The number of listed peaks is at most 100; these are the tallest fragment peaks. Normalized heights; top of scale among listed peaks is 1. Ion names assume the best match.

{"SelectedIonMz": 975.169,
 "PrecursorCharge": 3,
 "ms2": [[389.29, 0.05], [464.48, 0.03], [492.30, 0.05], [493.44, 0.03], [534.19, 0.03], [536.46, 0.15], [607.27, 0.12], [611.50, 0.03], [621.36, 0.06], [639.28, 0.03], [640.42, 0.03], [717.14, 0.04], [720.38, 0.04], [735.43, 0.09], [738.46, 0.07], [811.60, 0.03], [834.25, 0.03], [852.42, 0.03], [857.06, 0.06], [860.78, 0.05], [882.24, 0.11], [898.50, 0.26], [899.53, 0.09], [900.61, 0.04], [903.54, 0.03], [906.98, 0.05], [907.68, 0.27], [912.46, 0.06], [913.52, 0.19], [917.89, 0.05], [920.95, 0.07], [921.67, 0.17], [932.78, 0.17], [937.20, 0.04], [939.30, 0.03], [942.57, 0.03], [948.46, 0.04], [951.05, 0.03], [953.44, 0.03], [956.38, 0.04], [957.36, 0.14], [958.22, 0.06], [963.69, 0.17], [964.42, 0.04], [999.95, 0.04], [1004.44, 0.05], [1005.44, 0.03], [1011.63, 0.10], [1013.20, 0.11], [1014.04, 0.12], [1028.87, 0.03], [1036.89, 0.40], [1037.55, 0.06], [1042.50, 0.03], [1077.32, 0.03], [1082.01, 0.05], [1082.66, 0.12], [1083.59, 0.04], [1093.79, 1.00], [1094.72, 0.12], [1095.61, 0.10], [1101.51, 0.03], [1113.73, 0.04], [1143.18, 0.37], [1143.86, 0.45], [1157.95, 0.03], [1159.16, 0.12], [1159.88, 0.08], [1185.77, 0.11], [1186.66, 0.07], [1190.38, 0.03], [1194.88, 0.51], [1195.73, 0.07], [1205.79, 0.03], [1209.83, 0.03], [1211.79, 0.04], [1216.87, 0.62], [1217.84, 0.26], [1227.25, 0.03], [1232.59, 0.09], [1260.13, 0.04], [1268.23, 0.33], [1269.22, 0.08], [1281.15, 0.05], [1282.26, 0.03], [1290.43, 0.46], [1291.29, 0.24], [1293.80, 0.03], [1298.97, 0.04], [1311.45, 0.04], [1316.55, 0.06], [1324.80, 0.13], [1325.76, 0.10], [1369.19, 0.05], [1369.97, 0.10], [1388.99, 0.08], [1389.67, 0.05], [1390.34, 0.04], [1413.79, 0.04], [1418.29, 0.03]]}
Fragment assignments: -
Potential peptides: unidentified
Precursor neutral mass: 2922.485 Da

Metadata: The study's record names Bathymodiolus thermophilus and Bathymodiolus azoricus. The sample: material: gill tissue. Enzyme: trypsin. Low-resolution MS/MS; allow 0.5 m/z on fragment masses.